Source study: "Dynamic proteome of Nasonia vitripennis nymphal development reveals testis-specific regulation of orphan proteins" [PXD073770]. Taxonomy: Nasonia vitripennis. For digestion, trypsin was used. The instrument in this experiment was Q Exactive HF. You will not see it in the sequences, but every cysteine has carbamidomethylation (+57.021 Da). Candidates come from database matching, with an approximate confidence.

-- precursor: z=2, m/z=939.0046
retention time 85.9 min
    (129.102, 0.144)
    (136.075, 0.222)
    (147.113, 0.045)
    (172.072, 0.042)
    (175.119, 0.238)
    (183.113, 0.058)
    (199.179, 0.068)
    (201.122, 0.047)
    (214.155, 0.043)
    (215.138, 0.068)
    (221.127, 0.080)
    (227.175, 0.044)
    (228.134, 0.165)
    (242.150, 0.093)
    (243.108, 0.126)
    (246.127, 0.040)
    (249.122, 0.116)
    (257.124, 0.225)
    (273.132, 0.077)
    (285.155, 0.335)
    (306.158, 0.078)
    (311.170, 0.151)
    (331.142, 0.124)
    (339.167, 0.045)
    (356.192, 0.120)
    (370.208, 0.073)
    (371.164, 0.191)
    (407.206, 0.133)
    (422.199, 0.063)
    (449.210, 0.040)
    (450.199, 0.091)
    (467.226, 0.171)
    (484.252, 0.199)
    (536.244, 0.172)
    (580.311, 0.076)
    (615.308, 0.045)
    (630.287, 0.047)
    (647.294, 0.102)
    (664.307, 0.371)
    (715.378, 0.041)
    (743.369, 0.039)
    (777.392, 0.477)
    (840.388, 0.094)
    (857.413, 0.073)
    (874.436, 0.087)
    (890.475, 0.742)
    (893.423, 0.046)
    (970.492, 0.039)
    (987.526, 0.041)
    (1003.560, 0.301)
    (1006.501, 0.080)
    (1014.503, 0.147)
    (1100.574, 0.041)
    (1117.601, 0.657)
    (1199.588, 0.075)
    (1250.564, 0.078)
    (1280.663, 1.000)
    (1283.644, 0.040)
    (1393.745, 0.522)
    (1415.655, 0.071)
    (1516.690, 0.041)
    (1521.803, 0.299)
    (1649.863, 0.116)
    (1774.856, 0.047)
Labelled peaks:
imm Y 136.08
internal NG 172.07
y1 175.12
internal IL-CO 199.18
internal QL-CO 214.16
internal IL 227.18
b2 228.13
internal QL 242.15
internal NGA 243.11
internal GAQ 257.12
b3 285.16
y2 306.16
b4-NH3 339.17
b4 356.19
internal GAQL 370.21
internal NGAQ 371.16
y3 407.21
b5-NH3 467.23
b5 484.25
y4 536.24
b6-NH3 580.31
y5 664.31
b7-NH3 743.37
y6 777.39
b8-NH3 857.41
b8 874.44
y7 890.48
b9-NH3 970.49
b9 987.53
y8 1003.56
y9-NH3 1100.57
y9 1117.60
y10 1280.66
y11 1393.75
y12 1521.80
y14 1649.86
Candidate peptides:
1. INGAQLYNILLQETMR [almost certain]
Formula: C82H137N23O25S | Calculated monoisotopic mass: 1875.9877 Da | Intensity explained: 78% | Cleavages seen: 14 of 15 | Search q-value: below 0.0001 | Protein: Uncharacterized protein (100680151, A0A7M7GKQ9) | Position in protein: 162-177